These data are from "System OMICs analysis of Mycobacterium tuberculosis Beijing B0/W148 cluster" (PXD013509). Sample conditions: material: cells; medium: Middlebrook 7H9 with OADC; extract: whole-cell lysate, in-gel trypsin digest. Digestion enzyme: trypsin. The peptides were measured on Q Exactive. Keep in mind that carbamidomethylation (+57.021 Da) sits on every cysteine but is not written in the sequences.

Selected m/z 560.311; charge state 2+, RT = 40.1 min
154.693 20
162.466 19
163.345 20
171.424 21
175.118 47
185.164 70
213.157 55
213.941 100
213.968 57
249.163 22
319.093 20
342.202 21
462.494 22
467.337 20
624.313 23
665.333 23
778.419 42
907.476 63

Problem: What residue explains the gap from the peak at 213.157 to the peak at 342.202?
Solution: Delta = 129.045; match: glutamate (E) (residue mass 129.043).

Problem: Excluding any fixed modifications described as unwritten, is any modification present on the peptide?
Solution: No.

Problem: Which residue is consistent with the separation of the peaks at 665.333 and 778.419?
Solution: It works out to 113.086, which fits leucine or isoleucine (L/I) (residue mass 113.084).

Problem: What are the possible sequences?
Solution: VLEIQQYAR
Conf.: 99%
Lower-ranked matches: none

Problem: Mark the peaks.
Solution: y1 = 175.118 | a2 = 185.164 | b2 = 213.157 | b3 = 342.202 | y5 = 665.333 | y6 = 778.419

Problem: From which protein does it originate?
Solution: RNA polymerase sigma factor SigA (sigA, P9WGI1), residues 410 to 418.